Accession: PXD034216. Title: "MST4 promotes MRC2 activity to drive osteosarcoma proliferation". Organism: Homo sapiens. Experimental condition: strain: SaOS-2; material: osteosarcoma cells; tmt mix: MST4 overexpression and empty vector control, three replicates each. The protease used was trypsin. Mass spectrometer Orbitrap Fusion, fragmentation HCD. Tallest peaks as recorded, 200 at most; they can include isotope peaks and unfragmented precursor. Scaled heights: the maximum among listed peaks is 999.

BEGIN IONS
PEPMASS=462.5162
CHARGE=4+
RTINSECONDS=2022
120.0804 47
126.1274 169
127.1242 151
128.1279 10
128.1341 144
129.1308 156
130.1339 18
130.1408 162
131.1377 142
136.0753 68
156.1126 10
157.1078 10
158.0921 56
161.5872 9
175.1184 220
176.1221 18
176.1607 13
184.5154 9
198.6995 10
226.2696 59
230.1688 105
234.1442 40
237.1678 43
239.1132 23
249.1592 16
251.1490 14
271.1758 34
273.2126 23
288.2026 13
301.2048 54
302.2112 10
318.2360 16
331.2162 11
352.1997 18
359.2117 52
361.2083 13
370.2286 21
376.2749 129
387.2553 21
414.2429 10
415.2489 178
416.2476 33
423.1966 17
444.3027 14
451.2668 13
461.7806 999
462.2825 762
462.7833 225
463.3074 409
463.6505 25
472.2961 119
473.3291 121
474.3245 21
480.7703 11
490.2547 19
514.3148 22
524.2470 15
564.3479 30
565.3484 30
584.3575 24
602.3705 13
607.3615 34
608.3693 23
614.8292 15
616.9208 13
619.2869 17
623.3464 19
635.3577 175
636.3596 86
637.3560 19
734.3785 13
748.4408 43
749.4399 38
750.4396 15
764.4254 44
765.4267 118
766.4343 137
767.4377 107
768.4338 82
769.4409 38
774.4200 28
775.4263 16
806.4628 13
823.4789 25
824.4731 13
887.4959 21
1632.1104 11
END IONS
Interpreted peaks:
y1+ +K(+229.16): 376.2749
y2+ +P: 473.3291
y2++: 237.1678
y3+ +E: 602.3705
y5+ +GD: 774.4200
y6+ +L: 887.4959
b1+ +(+229.16)-A: 301.2048
b2+ +N: 415.2489
b6+: 823.4789
b7++ +H: 480.7703
b10++ +LGD: 623.3464
y3-H2O+: 584.3575
y12-NH3++: 765.4267
b6-NH3+: 806.4628
b10-NH3++: 614.8292
a1+: 273.2126
a2+: 387.2553
ITH internal: 352.1997
HLGD internal: 423.1966
cleaved tag: 230.1688
tag reporter: 126.1274
tag reporter: 127.1242
tag reporter: 128.1279
tag reporter: 128.1341
tag reporter: 129.1308
tag reporter: 130.1339
tag reporter: 130.1408
tag reporter: 131.1377
b1+ iso1: 302.2112
y5+ iso1: 775.4263
Best candidate: (+229.16)-ANPPITHLGDEPK(+229.16) (99%)
Modifications: a TMT 6/10/11-plex tag on the N-terminus and a TMT 6/10/11-plex tag on K13
Formula: C77[13C]8H137N19[15N]2O24
Calculated monoisotopic mass: 1846.0354 Da
Share of listed intensity explained: 31%
Bond coverage: 8 of 12
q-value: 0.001
Taxon: Homo sapiens
Measured neutral mass: 1846.036 Da